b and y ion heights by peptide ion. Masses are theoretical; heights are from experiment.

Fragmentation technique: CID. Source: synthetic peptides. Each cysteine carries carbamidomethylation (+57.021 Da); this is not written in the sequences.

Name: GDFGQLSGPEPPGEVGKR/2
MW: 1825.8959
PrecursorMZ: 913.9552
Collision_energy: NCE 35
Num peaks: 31
360.235 30 y3
377.146 10 b4
459.304 60 y4
484.762 20 y9(2+)
505.204 20 b5
533.288 20 y10(2+)
561.799 20 y11(2+)
588.346 30 y5
618.288 40 b6
645.368 40 y6
661.857 60 y13(2+)
705.320 40 b7
725.886 30 y14(2+)
742.421 70 y7
754.397 50 y15(2+)
762.342 50 b8
826.899 20 b17(2+)
827.931 759 y16(2+)
839.473 999 y8
859.394 70 b9
885.444 130 y17(2+)
988.437 180 b10
1065.569 280 y10
1085.490 20 b11
1122.590 350 y11
1209.622 350 y12
1322.706 120 y13
1368.607 30 b14
1467.675 30 b15
1524.697 20 b16
1652.792 30 b17

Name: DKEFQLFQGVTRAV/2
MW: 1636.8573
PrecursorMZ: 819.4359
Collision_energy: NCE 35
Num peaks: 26
244.129 20 b2
345.224 80 y3
373.172 120 b3
446.272 290 y4
518.759 30 b8(2+)
520.240 90 b4
545.341 110 y5
602.362 669 y6
633.354 40 y11(2+)
647.327 30 b11(2+)
648.299 100 b5
697.875 20 y12(2+)
725.378 440 b12(2+)
730.421 519 y7
761.383 969 b6
761.922 939 y13(2+)
877.489 999 y8
908.451 200 b7
990.573 719 y9
1036.510 230 b8
1093.531 40 b9
1118.632 490 y10
1192.600 210 b10
1265.700 539 y11
1293.647 70 b11
1394.743 300 y12

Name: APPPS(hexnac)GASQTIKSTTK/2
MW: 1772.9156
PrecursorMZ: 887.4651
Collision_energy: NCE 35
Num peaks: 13
436.240 40 y4
564.335 20 y5
653.314 40 b5
713.365 20 b13(2+)
754.894 20 y13(2+)
778.467 60 y7
803.420 999 y14(2+)
851.947 120 y15(2+)
993.557 20 y9
1064.595 20 y10
1121.616 20 y11
1508.780 60 y13
1605.833 170 y14